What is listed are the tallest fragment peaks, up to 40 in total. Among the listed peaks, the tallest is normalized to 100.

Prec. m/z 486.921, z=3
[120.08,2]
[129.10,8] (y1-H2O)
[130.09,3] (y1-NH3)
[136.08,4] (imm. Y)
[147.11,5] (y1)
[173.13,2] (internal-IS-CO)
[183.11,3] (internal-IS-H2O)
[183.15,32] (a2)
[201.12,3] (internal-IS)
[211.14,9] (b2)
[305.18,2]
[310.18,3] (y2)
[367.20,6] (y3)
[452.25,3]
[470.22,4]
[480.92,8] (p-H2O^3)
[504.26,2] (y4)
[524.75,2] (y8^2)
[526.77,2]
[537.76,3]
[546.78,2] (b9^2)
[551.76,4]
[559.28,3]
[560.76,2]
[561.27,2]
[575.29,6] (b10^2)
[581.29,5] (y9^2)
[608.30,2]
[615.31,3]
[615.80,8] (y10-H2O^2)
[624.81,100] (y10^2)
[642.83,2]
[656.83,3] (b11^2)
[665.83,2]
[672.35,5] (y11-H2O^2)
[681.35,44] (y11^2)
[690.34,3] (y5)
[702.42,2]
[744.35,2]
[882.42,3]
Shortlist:
#1 PISISRDWHGYK	0.99
Elemental formula: C67H99N19O18 | Theoretical neutral mass: 1457.7415 Da | Share of listed intensity explained: 86% | Bond coverage: 9 of 11 | Order taken from the database: S5-D7

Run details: Conditions of this sample: run type: standard. Acquired with HCD fragmentation. No biological sample was used; the peptides were synthesised.